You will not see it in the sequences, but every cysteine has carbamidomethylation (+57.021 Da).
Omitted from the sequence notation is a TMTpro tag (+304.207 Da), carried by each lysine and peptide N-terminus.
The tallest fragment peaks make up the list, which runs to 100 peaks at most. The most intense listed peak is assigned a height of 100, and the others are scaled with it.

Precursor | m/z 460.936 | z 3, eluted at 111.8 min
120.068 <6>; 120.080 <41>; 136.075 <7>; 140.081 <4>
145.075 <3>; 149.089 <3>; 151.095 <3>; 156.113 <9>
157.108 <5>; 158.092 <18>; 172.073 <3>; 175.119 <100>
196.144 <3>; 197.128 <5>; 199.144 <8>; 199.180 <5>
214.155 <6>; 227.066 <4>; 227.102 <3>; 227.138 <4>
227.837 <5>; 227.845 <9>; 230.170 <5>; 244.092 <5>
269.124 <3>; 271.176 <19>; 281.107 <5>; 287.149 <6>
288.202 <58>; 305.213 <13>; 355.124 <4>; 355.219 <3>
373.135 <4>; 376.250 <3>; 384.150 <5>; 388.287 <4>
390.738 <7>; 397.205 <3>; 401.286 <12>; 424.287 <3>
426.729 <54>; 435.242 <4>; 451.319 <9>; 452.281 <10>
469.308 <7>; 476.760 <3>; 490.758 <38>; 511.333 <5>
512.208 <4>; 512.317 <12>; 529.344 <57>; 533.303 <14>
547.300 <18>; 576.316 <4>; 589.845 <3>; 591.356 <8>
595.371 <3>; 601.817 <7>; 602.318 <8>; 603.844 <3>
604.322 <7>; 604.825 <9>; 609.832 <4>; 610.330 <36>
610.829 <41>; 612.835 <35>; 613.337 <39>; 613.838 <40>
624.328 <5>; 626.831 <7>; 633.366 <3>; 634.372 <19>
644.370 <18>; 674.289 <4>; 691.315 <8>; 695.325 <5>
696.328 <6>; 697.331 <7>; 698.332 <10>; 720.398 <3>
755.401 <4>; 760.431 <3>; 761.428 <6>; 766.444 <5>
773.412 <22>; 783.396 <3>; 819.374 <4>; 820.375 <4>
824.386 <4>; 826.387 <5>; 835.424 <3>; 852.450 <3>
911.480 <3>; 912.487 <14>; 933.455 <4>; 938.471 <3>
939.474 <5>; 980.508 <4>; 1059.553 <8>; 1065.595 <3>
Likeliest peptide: FREDQIIR (99%)
Mods: only the fixed ones
Elemental formula: C55[13C]7H102N16[15N]2O17
Monoisotopic mass: 1379.7846 Da
Explained intensity: 51%
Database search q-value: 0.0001
Identified fragments:
120.080 → immonium F
157.108 → y1-18
158.092 → y1-17
175.119 → y1
244.092 → int. DQ
271.176 → y2-17
288.202 → y2
305.213 → cleaved tag
355.124 → int. EDQ-18
373.135 → int. EDQ
401.286 → y3
424.287 → a1
426.729 → b4^2
452.281 → b1
490.758 → b5^2
511.333 → y4-18
512.317 → y4-17
529.344 → y4
547.300 → b6^2
591.356 → b2-17
603.844 → b7^2
644.370 → y5
720.398 → b3-17
755.401 → y6-18
773.412 → y6
835.424 → b4-17
852.450 → b4
912.487 → y7-17
980.508 → b5

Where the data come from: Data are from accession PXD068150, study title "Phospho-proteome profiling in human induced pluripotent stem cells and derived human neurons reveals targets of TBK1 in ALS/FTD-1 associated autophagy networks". The biological source of the sample is Homo sapiens. Recorded for this sample: method: TMTpro 18-plex, Orbitrap HCD MS2. The proteins were cleaved with trypsin. Fragmented using HCD.